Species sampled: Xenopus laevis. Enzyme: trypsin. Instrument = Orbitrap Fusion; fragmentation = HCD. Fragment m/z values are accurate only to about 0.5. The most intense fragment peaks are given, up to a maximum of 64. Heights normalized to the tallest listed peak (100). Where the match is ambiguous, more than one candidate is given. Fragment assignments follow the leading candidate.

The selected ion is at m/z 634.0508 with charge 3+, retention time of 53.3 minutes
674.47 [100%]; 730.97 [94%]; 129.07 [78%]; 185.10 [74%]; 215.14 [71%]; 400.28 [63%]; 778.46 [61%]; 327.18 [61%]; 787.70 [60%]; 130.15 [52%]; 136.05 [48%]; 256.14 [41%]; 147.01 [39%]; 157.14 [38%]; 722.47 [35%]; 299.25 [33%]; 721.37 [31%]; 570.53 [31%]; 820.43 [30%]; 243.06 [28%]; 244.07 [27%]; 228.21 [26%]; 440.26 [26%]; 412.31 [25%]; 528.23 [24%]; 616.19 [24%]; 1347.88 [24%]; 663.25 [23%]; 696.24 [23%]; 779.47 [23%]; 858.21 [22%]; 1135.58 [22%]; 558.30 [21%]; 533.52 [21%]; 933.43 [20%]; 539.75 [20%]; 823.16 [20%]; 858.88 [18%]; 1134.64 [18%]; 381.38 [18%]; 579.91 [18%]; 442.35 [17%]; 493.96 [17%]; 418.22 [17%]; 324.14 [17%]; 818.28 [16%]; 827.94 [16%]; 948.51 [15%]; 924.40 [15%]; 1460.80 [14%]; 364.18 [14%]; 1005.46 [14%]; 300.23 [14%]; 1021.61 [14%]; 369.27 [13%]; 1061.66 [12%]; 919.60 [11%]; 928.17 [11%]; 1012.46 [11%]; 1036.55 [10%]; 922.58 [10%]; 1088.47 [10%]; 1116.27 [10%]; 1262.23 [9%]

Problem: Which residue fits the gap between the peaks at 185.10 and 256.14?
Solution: They sit 71.04 apart, and that matches alanine (A) (residue mass 71.04).

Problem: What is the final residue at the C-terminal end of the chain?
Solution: Lysine (K)

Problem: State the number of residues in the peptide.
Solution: It has 19 residues.

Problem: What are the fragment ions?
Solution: 147.01 y1 | 400.28 y4 | 528.23 y5 | 778.46 y7 | 1134.64 y10 | 1347.88 y13 | 674.47 y13(2+) | 1460.80 y14 | 730.97 y14(2+) | 787.70 y15(2+) | 823.16 y16(2+) | 858.88 y17(2+) | 185.10 b2 | 256.14 b3 | 327.18 b4 | 440.26 b5 | 533.52 b16(3+) | 827.94 b17(2+) | 129.07 y1-H2O | 157.14 a2 | 228.21 a3 or y2-H2O | 412.31 a5 or y11(3+) | 779.47 y7 isotope

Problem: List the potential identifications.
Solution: IAAAILGGVDQIHIKPGVK
Assignment confidence: 0.99

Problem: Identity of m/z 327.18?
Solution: The m/z 327.18 peak is b4, meaning the first 4 residues (IAAA), charge 1+.

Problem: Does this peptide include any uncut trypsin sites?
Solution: None present.